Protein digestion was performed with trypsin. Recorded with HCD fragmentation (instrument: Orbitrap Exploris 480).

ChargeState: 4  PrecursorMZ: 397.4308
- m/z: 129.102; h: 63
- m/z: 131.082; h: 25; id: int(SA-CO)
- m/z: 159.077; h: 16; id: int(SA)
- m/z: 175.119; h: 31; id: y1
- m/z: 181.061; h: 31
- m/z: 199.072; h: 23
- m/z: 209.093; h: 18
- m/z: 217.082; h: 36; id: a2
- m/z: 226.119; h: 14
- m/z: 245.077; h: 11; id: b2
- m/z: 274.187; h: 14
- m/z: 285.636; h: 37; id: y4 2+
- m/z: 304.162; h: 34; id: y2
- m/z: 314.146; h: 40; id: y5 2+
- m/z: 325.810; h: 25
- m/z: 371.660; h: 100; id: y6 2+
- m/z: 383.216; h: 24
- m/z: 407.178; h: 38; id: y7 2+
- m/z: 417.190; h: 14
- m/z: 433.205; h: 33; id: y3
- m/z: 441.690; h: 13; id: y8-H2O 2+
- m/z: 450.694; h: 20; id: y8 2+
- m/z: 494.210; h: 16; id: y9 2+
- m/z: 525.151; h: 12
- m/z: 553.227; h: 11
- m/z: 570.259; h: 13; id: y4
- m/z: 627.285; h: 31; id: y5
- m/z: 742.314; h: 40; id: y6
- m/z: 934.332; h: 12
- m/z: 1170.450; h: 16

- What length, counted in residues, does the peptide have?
  14 residues in total.

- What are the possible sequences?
  DENKLSSAN(deam)GHEER (0.99)

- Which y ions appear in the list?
  y1, y2, y3, y4, y5, y6, y7, y8 and y9.